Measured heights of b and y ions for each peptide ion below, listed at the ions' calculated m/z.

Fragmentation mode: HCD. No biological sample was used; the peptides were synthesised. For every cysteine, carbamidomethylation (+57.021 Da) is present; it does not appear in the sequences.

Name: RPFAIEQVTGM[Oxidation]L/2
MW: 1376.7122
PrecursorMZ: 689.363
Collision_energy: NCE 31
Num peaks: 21
132.102 11 y1+
254.161 9 b2+
279.137 62 y2+
336.159 30 y3+
357.700 10 b6++
401.230 5 b3+
421.730 36 b7++
437.206 33 y4+
471.264 19 b8++
472.267 16 b4+
521.788 19 b9++
536.275 8 y5+
550.298 15 b10++
585.351 38 b5+
623.816 8 b11++
714.393 47 b6+
842.452 93 b7+
941.520 100 b8+
1042.568 67 b9+
1099.589 76 b10+
1246.625 16 b11+

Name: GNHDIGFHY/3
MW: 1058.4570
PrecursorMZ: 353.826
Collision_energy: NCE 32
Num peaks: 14
172.072 2 b2+
182.081 5 y1+
212.582 7 b4++
233.608 4 y3++
262.119 4 y4++
309.131 18 b3+
319.140 100 y2+
424.158 88 b4+
444.704 3 y7++
466.208 18 y3+
523.230 40 y4+
537.242 3 b5+
636.314 3 y5+
751.341 3 y6+

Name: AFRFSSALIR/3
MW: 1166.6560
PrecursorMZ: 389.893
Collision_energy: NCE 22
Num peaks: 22
175.119 13 y1+
188.111 2 b3++
201.147 13 y3++
219.113 4 b2+
236.666 8 y4++
280.182 4 y5++
288.203 66 y2+
305.161 7 b5++
348.677 6 b6++
384.195 2 b7++
401.287 100 y3+
472.324 56 y4+
475.283 59 y8++
522.282 8 b4+
548.817 77 y9++
559.356 32 y5+
609.314 16 b5+
646.388 4 y6+
696.346 25 b6+
767.383 25 b7+
793.457 1 y7+
880.468 1 b8+

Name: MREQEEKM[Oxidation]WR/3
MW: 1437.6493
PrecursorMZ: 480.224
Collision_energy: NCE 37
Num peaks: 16
175.119 55 y1+
273.129 9 b4++
288.149 27 b2+
318.668 9 y4++
337.650 7 b5++
361.198 75 y2+
383.189 2 y5++
417.191 41 b3+
508.234 52 y3+
545.250 89 b4+
636.329 18 y4+
654.312 2 y9++
674.293 100 b5+
765.371 9 y5+
803.335 55 b6+
931.430 14 b7+

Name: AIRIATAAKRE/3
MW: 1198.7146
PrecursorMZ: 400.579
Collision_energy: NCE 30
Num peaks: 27
148.060 1 y1+
171.118 4 b3++
185.128 8 b2+
216.632 3 y3++
227.660 3 b4++
252.150 27 y4++
263.179 6 b5++
287.669 25 y5++
304.162 13 y2+
313.703 6 b6++
338.193 18 y6++
341.230 23 b3+
373.711 2 y7++
430.253 2 y8++
432.257 54 y3+
454.314 20 b4+
503.294 100 y4+
508.304 35 y9++
525.351 56 b5+
526.838 2 b10++
564.846 28 y10++
574.331 75 y5+
626.398 39 b6+
675.378 28 y6+
697.436 22 b7+
746.416 5 y7+
768.473 3 b8+

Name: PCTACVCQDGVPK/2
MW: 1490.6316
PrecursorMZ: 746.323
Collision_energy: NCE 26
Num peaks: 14
244.166 100 y2+
258.091 26 b2+
359.138 10 b3+
400.255 7 y4+
590.206 7 b5+
689.275 8 b6+
803.372 21 y7+
902.440 9 y8+
1062.471 12 y9+
1092.391 10 b9+
1133.508 18 y10+
1234.555 34 y11+
1248.481 33 b11+
1394.586 7 y12+

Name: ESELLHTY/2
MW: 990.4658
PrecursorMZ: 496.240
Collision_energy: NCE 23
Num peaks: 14
182.081 23 y1+
217.082 10 b2+
283.129 14 y2+
323.682 6 y5++
346.124 5 b3+
388.203 5 y6++
420.188 67 y3+
431.719 5 y7++
459.209 2 b4+
533.272 100 y4+
646.356 54 y5+
709.352 2 b6+
775.398 24 y6+
862.430 7 y7+

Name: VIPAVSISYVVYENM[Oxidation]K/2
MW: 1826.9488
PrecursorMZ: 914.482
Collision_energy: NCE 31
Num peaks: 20
147.113 5 y1+
213.160 27 b2+
294.148 12 y2+
310.213 7 b3+
381.250 15 b4+
408.191 42 y3+
480.318 10 b5+
537.234 31 y4+
567.350 8 b6+
700.297 75 y5+
799.365 61 y6+
808.405 39 y14++
898.434 44 y7+
1061.497 40 y8+
1148.529 100 y9+
1261.613 23 y10+
1348.645 54 y11+
1447.714 19 y12+
1518.751 7 y13+
1615.804 10 y14+

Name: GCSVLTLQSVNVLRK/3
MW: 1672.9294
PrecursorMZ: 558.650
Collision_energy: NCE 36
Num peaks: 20
147.113 9 y1+
218.059 32 b2+
303.214 10 y2+
305.091 10 b3+
408.259 2 y7++
416.298 11 y3+
472.288 9 y8++
515.366 10 y4+
528.830 19 y9++
579.354 30 y10++
629.409 37 y5+
635.896 28 y11++
685.430 3 y12++
728.478 23 y6+
728.946 12 y13++
815.510 100 y7+
943.568 84 y8+
1056.652 37 y9+
1157.700 30 y10+
1270.784 11 y11+

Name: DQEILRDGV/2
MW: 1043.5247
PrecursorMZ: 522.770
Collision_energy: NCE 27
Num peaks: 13
118.086 21 y1+
175.108 10 y2+
244.093 71 b2+
290.135 4 y3+
373.135 46 b3+
446.236 32 y4+
486.219 13 b4+
559.320 68 y5+
672.404 62 y6+
755.405 10 b6+
801.446 100 y7+
870.432 5 b7+
927.453 6 b8+

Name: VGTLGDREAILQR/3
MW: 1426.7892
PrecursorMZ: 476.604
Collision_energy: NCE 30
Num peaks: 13
157.097 7 b2+
175.119 6 y1+
258.145 5 b3+
303.178 2 y2+
416.262 5 y3+
443.267 8 y7++
500.780 2 y8++
529.291 48 y9++
585.833 29 y10++
627.346 2 b12++
636.357 32 y11++
664.868 100 y12++
729.425 1 y6+

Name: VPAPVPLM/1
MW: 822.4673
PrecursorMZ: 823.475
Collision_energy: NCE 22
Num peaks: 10
197.128 2 b2+
268.166 3 b3+
360.195 36 y3+
365.218 10 b4+
464.287 100 b5+
556.316 49 y5+
561.340 2 b6+
627.353 9 y6+
674.424 25 b7+
724.406 11 y7+